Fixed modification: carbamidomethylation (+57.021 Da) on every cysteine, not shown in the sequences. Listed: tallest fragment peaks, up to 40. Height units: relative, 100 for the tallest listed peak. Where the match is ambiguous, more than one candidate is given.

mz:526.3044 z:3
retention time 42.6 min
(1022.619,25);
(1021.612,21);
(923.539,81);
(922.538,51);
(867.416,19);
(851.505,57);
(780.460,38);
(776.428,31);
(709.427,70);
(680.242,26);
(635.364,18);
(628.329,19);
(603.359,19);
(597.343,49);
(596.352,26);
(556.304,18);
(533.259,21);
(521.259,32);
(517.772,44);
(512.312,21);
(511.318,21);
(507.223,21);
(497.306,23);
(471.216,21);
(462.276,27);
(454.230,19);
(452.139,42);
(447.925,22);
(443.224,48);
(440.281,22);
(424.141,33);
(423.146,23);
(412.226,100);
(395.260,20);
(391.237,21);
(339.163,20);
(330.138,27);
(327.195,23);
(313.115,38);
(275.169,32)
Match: ISNQLVAAALALHQK 99%
Error: -11.6 ppm
Bond coverage: 9 of 14
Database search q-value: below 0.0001
Residues whose order the peaks leave open: I1-Q4, A11-L12, Q14-K15
What each peak is:
* 275.169 = y2+
* 412.226 = y3+
* 596.352 = y5+
* 709.427 = y6+
* 780.460 = y7+
* 851.505 = y8+
* 922.538 = y9+
* 1021.612 = y10+
* 443.224 = b4+
* 556.304 = b5+
* 330.138 = internal SNQ
* 1022.619 = y10+ isotope

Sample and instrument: Recorded for this sample: organism: Macaca fascicularis; material: sperm. Protein cleavage by trypsin. What were the spectra measured on? timsTOF Pro.